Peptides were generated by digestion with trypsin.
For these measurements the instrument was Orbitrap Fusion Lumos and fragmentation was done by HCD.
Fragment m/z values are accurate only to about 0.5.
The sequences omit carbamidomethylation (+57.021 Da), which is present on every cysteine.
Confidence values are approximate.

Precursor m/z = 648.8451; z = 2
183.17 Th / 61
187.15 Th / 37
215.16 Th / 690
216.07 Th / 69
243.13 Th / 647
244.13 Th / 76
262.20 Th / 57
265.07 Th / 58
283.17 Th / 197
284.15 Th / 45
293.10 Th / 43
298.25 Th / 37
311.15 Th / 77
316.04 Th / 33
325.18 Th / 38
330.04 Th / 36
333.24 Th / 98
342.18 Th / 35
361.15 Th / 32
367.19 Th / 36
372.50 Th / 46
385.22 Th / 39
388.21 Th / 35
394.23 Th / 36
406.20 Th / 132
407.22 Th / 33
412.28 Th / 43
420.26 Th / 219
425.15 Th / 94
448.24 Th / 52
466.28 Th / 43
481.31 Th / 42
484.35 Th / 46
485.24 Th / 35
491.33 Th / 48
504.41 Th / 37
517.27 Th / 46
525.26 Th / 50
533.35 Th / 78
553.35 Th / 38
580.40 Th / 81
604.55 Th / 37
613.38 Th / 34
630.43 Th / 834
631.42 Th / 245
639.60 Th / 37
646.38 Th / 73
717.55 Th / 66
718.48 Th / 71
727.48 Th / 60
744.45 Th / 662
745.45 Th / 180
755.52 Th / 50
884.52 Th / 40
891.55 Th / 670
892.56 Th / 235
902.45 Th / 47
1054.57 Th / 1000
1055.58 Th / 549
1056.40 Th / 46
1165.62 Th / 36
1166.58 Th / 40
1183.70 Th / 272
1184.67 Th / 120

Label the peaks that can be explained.
  215.16 a2
  243.13 b2
  333.24 y3
  388.21 b3-H2O
  406.20 b3
  407.22 b3 isotope
  420.26 y4
  525.26 a4
  533.35 y5
  553.35 b4
  613.38 y6-NH3
  630.43 y6
  631.42 y6 isotope
  727.48 y7-NH3
  744.45 y7
  745.45 y7 isotope
  891.55 y8
  892.56 y8 isotope
  1054.57 y9
  1055.58 y9 isotope
  1165.62 y10-H2O
  1166.58 y10-NH3
  1183.70 y10
  1184.67 y10 isotope

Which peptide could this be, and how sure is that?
{"LEYFNPLSSVK": 0.99}

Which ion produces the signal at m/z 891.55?
The ion y8 accounts for m/z 891.55: the last 8 residues (FNPLSSVK), charge 1+.

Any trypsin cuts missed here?
No missed cleavages.

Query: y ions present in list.
y3, y4, y5, y6, y7, y8, y9 and y10.